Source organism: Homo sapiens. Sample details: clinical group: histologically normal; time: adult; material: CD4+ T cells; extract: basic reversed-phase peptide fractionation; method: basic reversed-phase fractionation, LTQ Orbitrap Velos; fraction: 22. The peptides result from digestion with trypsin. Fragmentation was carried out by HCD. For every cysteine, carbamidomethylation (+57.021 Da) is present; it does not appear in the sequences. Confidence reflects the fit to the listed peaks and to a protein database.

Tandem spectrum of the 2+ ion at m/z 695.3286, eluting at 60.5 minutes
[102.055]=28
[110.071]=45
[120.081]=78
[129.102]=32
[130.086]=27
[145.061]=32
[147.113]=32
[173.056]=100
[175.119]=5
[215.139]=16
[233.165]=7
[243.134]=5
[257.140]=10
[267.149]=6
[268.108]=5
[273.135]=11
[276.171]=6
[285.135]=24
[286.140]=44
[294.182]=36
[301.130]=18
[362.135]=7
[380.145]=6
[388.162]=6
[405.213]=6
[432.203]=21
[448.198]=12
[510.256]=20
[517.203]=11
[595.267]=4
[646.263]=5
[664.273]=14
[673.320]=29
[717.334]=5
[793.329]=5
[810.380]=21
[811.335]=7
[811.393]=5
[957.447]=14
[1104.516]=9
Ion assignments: 147.113 -> y1 +K, 294.182 -> y2 +F, 510.256 -> y4 +SE, 673.320 -> y5 +Y, 810.380 -> y6 +H, 957.447 -> y7 +F, 1104.516 -> y8 +F, 173.056 -> b1 +(carb)-E, 286.140 -> b2 +I, 717.334 -> b5 +FFH, 129.102 -> y1-H2O, 130.086 -> y1-NH3, 276.171 -> y2-H2O, 145.061 -> a1, 405.213 -> a3, 257.140 -> int(FH-CO), 273.135 -> int(HY-CO), 285.135 -> int(FH), 301.130 -> int(HY), 362.135 -> int(YSE-H2O), 380.145 -> int(YSE), 388.162 -> int(HYS), 432.203 -> int(FFH), 448.198 -> int(FHY), 517.203 -> int(HYSE), 595.267 -> int(FFHY), 102.055 -> imm E, 110.071 -> imm H, 120.081 -> imm F
Putative IDs:
1. (carb)-EIFFHYSEFK	0.99
Modifications: carbamylation on the N-terminus
Calculated mass: 1388.6401 Da
Error: +1.8 ppm
Matched intensity: 90%
Bond coverage: 8 of 9
Protein: Cold shock domain-containing protein E1 (CSDE1, O75534)
Location: 208-217
Taxon: Homo sapiens
Observed mass: 1388.643 Da
Residues the ladder does not order: S7-E8